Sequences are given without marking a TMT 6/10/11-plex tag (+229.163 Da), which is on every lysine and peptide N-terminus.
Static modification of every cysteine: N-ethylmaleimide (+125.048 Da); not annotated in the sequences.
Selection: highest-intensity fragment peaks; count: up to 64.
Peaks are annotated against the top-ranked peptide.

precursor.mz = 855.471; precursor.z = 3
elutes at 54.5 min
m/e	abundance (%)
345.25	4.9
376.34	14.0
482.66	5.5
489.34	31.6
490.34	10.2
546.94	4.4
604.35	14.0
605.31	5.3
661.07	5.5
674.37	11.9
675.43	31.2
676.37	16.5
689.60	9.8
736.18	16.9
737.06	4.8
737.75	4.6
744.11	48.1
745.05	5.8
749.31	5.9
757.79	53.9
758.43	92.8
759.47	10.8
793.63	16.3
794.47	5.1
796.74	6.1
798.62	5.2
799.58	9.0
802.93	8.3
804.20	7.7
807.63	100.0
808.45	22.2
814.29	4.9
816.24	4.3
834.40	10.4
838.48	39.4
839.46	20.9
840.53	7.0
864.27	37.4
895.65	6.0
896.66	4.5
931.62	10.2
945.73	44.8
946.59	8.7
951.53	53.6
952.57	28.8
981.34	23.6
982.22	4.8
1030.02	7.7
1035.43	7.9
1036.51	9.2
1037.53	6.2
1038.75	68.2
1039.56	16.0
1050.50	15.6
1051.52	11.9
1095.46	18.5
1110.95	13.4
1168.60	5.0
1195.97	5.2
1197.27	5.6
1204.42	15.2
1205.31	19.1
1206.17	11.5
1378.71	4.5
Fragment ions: y1 +K (376.34), y2 +I (489.34), y3 +D (604.35), y4 +A (675.43), y5 +Y (838.48), y6 +L (951.53), y7 +V (1050.50), y14^2 (1110.95), b1 +D (345.25), b5^2 (546.94), b7^2 +CG (689.60), b8^2 +H (757.79), b9^2 +V (807.63), b10^2 +L (864.27), b11^2 +Y (945.73), b12^2 +A (981.34), b13^2 +D (1038.75), b14^2 +I (1095.46), a2 (674.37), y2 isotope (490.34), y3 isotope (605.31), y4 isotope (676.37), y5 isotope (839.46), y6 isotope (952.57), y7 isotope (1051.52)
Best hit: DKFNECGHVLYADIK
Match confidence: confident, 99%
Close rivals: none
Formula: C108[13C]12H185N24[15N]3O32S | Calculated mass: 2563.3713 Da | Matched intensity: 60% | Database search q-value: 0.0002 | From protein: Heterogeneous nuclear ribonucleoprotein M (Hnrnpm, Q9D0E1) | Residues: 670-684 | Order taken from the database: K2-E5, C6-G7

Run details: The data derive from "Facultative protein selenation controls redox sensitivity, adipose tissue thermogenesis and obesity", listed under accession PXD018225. The analysed material came from Mus musculus. The protease here was trypsin. The fragmentation method was CID, and the measurements were made on LTQ Orbitrap Velos. MS2 resolution: low (0.5 m/z tolerance).